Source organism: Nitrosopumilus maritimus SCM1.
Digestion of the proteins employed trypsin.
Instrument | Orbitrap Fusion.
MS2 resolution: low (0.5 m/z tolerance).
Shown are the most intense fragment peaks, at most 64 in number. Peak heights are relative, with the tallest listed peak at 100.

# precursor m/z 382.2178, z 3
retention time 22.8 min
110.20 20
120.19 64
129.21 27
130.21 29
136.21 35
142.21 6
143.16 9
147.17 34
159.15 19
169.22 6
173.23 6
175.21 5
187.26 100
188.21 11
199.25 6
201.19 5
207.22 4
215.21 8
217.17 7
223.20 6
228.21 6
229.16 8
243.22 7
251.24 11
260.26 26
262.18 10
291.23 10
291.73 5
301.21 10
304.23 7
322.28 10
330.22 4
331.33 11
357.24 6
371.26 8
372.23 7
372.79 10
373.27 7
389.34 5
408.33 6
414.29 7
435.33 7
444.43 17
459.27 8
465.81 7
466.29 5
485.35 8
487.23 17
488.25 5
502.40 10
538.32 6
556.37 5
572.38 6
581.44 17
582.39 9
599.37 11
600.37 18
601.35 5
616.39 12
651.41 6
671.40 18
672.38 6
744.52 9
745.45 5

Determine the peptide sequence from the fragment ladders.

Charge 3+ and m/z 382.2178 put the neutral mass of the precursor at 1143.632 Da.

y series, C-terminal residue first, counted from water plus a proton (19.018):
y1 147.17: +128.15 = K/Q
y2 260.26: +113.09 = L/I
y3 331.33: +71.07 = A
y4 444.43: +113.10 = L/I
y5 581.44: +137.01 = H
y6 744.52: +163.08 = Y
Beyond the last y ion, up to the whole peptide (MH+): 400.12 = a gap, not read here

b series | from N-terminus | start H+ (1.007):
b2 215.21: +214.20 = tentatively D + V, or L/I + T, order unknown
b3 330.22: +115.01 = D

Given the precursor mass, the b ion at 330.22 and the y ion at 744.52 break bonds that are 70.91 apart: A

These singly charged ions give only part of the sequence: [gap 214.20]DAYHLAL(K/Q). Leu and Ile weigh the same, so both are written L.

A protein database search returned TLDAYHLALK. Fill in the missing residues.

TL accounts for the 214.20 gap (calc. 214.132).
Calculated mass 1143.629 Da; observed 1143.632 Da.

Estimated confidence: very strong, 99%
Peak assignments:
110.20 → imm H
129.21 → y1-H2O
136.21 → imm Y
147.17 → y1
187.26 → a2
215.21 → b2
260.26 → y2
291.23 → y5²⁺
330.22 → b3
331.33 → y3
372.79 → y6²⁺
444.43 → y4
465.81 → y8²⁺
581.44 → y5
582.39 → y5+i
744.52 → y6
745.45 → y6+i